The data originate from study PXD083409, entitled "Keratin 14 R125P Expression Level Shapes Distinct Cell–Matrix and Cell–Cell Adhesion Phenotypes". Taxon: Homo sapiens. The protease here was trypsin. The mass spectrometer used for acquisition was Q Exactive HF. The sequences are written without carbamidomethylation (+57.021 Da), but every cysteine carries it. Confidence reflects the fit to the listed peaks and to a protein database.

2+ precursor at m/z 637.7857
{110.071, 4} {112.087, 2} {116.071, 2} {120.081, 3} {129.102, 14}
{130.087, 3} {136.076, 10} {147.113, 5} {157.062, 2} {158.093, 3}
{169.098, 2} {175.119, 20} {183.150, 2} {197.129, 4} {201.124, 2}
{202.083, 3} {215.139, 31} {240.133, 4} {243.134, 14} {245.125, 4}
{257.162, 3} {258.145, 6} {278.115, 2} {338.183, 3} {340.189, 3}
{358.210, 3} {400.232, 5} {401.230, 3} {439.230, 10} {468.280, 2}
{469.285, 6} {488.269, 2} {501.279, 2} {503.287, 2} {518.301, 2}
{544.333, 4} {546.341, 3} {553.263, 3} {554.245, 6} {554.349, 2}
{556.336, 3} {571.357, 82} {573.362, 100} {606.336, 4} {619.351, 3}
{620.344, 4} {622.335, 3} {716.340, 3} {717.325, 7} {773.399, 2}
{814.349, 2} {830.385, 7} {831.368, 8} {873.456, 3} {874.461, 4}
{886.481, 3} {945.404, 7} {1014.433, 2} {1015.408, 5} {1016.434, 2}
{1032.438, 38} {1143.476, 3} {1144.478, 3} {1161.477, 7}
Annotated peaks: 112.087 imm(R-NH3), 136.076 imm(Y), 158.093 y1-NH3, 175.119 y1, 215.139 a2, 243.134 b2, 338.183 y2, 439.230 y3, 717.325 y5, 831.368 y6, 945.404 y7, 1014.433 y8-H2O, 1015.408 y8-NH3, 1032.438 y8, 1143.476 y9-H2O, 1144.478 y9-H2O 13C, 1161.477 y9
Interpretation: LESNNYN[Deamidated]TYR
Match confidence: 0.55
Runners-up: LESNN[Deamidated]YNTYR (prob. 0.30); LESN[Deamidated]NYNTYR (prob. 0.10)
Same sequence; the site is what is uncertain.
From protein: Fibroblast growth factor 2 (FGF2, P09038)
Residues: 240-249
Species: Homo sapiens